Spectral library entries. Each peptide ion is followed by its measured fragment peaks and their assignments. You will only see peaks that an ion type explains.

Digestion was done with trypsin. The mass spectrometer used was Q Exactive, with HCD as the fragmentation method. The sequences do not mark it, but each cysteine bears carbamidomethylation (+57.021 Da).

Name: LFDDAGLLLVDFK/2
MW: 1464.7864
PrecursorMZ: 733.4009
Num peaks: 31
120.081 999 Imm-F
129.102 116 y1-H2O+
130.087 66 y1-NH3+
147.113 119 y1+
199.181 40 int. LL-CO
227.176 79 int. LL
231.062 38 int. DD
233.165 677 a2+
235.107 58 int. FD-CO
242.151 54 int. AGL
244.093 58 int. DAG
261.161 112 b2+
263.103 73 int. FD
276.171 34 y2-H2O+
284.197 111 int. GLL
294.182 335 y2+
302.098 63 int. DDA
328.188 55 int. LVD
355.235 35 int. AGLL
357.178 67 int. DAGL
359.120 66 int. DDAG
376.188 57 b3+
378.130 128 int. FDD
397.281 31 int. GLLL
409.209 213 y3+
508.278 141 y4+
621.361 116 y5+
904.554 85 y8+
975.581 42 y9+
1090.617 40 y10+
1205.642 45 y11+
Reliability: confident, 99%

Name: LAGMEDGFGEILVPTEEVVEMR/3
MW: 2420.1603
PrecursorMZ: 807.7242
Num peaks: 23
171.113 128 int. PT-CO
175.119 240 y1+
181.097 73 int. PT-H2O
187.072 80 int. GE
197.128 72 int. VP
199.108 97 int. PT
201.123 130 int. EV-CO
229.118 80 int. EV
242.149 81 b3+
306.159 274 y2+
457.192 106 int. PTEE
534.270 103 y4+
545.265 114 y9++
556.258 91 int. PTEEV
633.340 157 y5+
762.383 164 y6+
891.422 163 y7+
992.473 192 y8+
1007.412 170 b10+
1071.514 85 y9-H2O+
1089.524 999 y9+
1120.496 104 b11+
1188.593 84 y10+
Reliability: confident, 99%

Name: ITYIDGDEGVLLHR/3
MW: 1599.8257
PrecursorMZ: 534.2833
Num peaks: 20
136.076 999 Imm-Y
173.056 51 int. DG
175.119 375 y1+
187.145 294 a2+
197.129 130 b2-H2O+
201.125 60 int. ID-CO
215.139 129 b2+
229.118 64 int. ID
237.124 363 int. TY-CO
265.119 120 int. TY
286.140 46 int. IDG
288.083 53 int. DGD
295.152 50 y2-NH3+
312.179 179 y2+
360.193 70 b3-H2O+
425.263 219 y3+
538.348 286 y4+
823.481 186 y7+
995.531 122 y9+
1110.556 161 y10+
Reliability: confident, 99%